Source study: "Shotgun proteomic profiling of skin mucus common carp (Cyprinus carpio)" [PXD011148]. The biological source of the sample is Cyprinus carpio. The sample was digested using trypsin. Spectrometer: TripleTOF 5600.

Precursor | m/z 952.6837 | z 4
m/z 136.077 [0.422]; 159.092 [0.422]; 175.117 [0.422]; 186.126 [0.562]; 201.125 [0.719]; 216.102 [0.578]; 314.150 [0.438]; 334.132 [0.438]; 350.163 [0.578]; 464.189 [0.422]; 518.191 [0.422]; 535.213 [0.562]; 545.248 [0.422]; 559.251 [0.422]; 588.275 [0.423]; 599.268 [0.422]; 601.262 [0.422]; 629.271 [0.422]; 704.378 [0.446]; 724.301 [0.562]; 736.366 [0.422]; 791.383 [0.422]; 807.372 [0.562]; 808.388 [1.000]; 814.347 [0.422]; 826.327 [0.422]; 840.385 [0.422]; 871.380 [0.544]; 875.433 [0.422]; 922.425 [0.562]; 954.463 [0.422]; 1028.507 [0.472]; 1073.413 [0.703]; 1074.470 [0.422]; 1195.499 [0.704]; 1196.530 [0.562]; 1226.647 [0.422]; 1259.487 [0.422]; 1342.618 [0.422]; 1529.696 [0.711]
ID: SLISSSQSYWIGGYDAVSEGKWFWSDGSQM[Oxidation]NYR
Reliability: about even, 60%
Precursor neutral mass: 3806.706 Da
Marked peaks: imm(Y) 136.08; imm(W) 159.09; y1 175.12; b2 201.13; y4 599.27; y7-CH4SO 807.37; y6 814.35; y7 871.38; y9 1073.41; y10-CH4SO 1195.50; y10 1259.49; b14 1529.70